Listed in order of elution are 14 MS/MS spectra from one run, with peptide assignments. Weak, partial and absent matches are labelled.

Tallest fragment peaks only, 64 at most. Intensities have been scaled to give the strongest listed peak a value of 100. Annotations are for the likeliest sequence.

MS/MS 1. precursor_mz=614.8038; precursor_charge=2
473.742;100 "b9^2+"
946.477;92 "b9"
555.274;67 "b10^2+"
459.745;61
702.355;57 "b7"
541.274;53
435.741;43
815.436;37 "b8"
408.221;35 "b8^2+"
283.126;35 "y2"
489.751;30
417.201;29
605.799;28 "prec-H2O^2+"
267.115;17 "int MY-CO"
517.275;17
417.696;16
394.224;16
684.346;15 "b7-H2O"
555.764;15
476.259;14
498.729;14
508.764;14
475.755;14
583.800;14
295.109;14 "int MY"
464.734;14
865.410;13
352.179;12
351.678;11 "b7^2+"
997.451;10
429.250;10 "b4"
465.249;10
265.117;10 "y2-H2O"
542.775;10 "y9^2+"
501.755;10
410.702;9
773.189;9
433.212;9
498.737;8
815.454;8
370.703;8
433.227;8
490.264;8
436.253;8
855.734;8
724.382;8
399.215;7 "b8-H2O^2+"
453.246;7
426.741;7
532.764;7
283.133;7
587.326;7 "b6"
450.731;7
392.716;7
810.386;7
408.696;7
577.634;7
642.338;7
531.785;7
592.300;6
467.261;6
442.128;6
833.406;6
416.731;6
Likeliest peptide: SGRKGTDIMYT (0.98)
Mods: none | Matched intensity: 47% | Species: Mus musculus

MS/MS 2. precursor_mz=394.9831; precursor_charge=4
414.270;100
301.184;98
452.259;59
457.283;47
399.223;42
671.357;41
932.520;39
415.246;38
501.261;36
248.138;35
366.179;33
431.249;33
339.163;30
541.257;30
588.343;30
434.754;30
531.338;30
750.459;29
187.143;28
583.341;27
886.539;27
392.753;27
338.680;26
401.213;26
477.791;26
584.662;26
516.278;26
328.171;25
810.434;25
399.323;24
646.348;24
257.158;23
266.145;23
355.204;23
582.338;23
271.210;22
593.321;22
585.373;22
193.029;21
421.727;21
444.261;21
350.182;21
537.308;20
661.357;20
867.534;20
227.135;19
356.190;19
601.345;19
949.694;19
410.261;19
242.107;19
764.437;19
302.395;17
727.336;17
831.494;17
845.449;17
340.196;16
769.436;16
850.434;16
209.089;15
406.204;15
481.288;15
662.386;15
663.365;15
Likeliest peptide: unassigned

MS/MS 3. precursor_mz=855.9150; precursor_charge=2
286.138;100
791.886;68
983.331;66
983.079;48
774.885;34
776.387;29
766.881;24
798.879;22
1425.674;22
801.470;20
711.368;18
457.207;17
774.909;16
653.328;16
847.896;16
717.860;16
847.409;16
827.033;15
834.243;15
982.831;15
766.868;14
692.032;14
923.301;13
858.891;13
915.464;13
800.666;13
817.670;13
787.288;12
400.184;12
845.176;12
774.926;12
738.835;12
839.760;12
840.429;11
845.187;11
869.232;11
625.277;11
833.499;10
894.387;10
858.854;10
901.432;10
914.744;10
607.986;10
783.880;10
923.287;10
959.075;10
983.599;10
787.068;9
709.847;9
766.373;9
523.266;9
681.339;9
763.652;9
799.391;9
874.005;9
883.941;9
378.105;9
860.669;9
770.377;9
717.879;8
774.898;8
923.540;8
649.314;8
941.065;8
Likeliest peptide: unknown

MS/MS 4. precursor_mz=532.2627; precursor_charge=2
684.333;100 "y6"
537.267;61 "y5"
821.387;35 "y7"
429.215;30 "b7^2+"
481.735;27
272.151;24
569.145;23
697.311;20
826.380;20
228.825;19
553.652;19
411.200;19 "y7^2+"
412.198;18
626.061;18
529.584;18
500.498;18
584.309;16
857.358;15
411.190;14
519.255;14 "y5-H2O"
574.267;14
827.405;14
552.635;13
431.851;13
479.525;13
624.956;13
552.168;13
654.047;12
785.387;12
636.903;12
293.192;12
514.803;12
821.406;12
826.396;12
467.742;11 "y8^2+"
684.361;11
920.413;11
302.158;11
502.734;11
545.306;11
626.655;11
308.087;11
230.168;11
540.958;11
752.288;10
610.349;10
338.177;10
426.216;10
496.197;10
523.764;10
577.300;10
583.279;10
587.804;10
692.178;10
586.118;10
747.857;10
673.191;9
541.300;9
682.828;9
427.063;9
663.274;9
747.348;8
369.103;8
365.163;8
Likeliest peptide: [Acetyl]-SIHFSSRST (0.98)
Mods: acetylation on the N-terminus | Matched intensity: 27% | Species: Mus musculus

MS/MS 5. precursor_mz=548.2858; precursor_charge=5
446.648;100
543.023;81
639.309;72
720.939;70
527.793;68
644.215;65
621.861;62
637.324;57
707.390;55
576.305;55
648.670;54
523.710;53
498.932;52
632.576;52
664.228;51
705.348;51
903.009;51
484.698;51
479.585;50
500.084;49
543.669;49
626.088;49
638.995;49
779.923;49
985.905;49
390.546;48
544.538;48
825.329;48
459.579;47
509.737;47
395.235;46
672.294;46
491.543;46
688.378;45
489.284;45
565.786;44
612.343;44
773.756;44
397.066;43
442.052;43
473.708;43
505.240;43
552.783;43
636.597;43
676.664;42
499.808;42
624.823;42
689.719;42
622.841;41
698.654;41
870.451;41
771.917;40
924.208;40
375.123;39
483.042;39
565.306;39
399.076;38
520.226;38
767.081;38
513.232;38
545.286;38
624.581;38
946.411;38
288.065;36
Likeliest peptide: unidentified

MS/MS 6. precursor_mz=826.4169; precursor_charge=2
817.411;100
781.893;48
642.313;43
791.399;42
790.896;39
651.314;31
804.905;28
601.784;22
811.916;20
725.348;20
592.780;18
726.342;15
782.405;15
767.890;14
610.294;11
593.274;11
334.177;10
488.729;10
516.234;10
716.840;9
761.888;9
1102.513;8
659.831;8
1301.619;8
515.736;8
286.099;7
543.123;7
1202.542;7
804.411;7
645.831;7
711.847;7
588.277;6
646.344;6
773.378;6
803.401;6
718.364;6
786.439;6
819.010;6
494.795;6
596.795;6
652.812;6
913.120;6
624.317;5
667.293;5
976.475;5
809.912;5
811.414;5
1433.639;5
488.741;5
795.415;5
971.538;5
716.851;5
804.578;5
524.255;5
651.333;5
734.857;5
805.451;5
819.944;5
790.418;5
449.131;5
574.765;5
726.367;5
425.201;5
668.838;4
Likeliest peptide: unidentified

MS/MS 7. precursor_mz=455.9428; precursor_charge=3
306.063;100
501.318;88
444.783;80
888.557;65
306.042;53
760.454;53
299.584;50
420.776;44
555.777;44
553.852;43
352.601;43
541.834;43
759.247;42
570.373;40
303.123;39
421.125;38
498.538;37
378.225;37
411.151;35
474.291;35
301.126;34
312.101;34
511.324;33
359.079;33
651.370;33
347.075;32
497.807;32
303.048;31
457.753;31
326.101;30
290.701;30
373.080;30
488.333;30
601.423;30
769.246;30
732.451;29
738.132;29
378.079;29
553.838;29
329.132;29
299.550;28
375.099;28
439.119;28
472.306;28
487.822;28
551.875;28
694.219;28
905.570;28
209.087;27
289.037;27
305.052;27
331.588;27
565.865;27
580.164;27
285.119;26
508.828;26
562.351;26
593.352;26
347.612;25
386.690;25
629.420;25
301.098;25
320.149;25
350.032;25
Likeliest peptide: no peptide assigned

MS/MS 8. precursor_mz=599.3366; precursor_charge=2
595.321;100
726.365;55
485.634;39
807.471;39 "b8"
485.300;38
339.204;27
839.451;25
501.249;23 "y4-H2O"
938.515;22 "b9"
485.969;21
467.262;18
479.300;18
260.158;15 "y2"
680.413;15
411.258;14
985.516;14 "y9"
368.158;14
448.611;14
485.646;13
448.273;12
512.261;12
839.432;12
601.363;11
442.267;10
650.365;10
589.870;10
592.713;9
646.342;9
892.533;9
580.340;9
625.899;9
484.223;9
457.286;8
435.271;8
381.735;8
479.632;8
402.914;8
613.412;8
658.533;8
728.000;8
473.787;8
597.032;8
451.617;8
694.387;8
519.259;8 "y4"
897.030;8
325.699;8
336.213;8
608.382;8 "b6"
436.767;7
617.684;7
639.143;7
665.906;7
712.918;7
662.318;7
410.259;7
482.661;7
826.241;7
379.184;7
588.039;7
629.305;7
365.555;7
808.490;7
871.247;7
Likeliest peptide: IVPLQGAQMLQ (0.85)
Mods: none | Matched intensity: 14% | Species: Mus musculus

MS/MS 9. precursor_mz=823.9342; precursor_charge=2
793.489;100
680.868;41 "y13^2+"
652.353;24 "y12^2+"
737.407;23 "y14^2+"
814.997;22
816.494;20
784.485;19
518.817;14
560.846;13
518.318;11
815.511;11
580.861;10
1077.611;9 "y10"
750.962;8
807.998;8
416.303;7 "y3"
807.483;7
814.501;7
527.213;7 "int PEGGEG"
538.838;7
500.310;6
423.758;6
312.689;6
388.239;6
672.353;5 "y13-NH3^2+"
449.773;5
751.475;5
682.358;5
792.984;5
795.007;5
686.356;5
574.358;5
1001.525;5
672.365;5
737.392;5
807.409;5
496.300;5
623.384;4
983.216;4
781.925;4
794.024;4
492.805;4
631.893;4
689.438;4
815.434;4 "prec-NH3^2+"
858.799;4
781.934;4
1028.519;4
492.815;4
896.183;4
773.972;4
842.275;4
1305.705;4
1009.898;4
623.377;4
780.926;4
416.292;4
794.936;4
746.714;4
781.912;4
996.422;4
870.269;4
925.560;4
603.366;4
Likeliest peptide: [Acetyl]-MLGPEGGEGYVVKLR (0.75)

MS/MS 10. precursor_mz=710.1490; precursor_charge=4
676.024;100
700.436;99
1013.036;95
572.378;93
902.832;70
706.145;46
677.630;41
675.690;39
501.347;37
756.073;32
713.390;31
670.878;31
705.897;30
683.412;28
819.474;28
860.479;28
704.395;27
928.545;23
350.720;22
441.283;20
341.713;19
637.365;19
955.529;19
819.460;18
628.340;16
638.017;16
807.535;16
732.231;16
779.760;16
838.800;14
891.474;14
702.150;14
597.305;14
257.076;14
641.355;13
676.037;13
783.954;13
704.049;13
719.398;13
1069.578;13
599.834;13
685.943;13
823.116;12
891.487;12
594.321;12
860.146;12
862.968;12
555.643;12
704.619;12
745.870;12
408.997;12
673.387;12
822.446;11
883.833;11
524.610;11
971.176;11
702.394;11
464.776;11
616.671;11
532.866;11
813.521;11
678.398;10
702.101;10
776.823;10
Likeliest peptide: no reliable match

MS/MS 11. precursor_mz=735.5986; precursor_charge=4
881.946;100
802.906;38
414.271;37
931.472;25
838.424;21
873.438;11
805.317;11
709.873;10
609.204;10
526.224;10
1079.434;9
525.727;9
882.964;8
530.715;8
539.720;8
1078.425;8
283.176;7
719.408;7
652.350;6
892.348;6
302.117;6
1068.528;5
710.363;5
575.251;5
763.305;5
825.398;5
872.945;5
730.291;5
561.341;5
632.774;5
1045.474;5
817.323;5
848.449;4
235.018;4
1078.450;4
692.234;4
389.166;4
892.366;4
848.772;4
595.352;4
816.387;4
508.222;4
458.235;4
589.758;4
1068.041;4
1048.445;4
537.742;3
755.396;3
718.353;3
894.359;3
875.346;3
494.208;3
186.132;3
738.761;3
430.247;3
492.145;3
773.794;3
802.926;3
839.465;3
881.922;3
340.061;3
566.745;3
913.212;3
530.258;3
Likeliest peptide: unknown

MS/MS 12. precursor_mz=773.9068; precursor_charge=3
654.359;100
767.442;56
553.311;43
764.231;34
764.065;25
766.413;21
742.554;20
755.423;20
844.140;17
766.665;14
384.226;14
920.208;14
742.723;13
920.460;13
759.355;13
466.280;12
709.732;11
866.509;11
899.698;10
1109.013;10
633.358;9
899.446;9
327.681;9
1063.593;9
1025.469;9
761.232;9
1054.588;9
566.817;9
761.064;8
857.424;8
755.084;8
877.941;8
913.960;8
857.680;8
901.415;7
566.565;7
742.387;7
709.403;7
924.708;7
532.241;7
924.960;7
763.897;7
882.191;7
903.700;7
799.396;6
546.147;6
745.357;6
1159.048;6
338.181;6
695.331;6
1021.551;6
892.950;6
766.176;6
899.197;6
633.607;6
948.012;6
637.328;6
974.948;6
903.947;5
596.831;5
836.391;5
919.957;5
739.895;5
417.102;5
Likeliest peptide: unassigned

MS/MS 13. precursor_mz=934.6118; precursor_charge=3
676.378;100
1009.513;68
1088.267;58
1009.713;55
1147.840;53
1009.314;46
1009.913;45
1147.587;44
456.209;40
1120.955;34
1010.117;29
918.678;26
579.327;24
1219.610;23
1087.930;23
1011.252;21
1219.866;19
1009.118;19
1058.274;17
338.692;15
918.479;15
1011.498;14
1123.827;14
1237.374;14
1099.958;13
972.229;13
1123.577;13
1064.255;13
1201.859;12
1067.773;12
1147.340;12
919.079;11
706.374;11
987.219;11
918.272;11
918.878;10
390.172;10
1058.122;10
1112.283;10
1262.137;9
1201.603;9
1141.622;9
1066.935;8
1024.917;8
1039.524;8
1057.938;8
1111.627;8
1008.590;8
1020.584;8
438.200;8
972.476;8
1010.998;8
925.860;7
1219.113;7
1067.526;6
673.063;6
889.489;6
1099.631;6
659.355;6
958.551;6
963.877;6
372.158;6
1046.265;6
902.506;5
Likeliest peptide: unassigned

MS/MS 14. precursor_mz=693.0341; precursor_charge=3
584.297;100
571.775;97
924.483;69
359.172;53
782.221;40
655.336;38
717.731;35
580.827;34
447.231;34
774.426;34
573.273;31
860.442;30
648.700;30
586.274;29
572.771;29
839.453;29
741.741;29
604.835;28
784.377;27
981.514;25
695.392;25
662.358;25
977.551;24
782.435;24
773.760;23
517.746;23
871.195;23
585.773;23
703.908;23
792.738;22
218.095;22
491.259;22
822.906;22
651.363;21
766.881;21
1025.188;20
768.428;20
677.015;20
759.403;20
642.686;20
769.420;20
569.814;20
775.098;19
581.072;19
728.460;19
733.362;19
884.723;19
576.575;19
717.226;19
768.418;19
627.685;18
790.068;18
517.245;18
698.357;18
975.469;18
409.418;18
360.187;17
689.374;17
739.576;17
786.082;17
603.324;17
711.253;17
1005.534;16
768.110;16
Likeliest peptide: no peptide assigned

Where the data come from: The sample was taken from Mus musculus. Recorded for this sample: material: kidney; extract: endogenous peptide extract. Digestion: none; peptides measured without protease treatment. Spectra from timsTOF HT.